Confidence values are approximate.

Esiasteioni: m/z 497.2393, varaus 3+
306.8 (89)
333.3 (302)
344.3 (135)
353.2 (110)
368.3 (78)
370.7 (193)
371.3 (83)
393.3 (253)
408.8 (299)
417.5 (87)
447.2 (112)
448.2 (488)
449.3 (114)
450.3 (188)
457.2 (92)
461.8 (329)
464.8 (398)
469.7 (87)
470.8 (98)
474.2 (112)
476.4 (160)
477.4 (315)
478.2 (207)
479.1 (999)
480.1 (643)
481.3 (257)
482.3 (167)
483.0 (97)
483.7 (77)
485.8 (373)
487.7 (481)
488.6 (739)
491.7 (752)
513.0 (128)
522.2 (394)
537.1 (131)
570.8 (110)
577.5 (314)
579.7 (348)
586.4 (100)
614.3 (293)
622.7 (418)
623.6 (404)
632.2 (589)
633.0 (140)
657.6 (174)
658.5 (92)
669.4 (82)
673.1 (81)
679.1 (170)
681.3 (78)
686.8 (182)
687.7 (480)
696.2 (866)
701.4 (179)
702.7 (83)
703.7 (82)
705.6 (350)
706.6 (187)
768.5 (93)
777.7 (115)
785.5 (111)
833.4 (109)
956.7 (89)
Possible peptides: {"VKEHYQQEDGTR": 0.99}
Modified residues: none
Calculated monoisotopic mass: 1488.6957 Da
Precursor error: +0.2 ppm
Explained intensity: 36%
Measured neutral mass: 1488.696 Da
Residues the ladder does not order: E3-Y5, G10-R12
Marked peaks: 333.3 y(3), 448.2 y(4), 577.5 y(5), 705.6 y(6), 353.2 y(6) 2+, 833.4 y(7), 417.5 y(7) 2+, 632.2 y(10) 2+, 696.2 y(11) 2+, 657.6 b(5), 785.5 b(6), 393.3 b(6) 2+, 522.2 b(8) 2+, 579.7 b(9) 2+, 476.4 b(4)-H2O, 491.7 precursor-H2O 3+, 449.3 y(4) iso1, 706.6 y(6) iso1

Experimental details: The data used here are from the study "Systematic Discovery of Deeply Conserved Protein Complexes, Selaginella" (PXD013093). The sample derives from Selaginella moellendorffii. The digestion used trypsin. Instrument | Orbitrap Fusion Lumos. Fragments were measured at unit resolution, so match them within 0.5 m/z.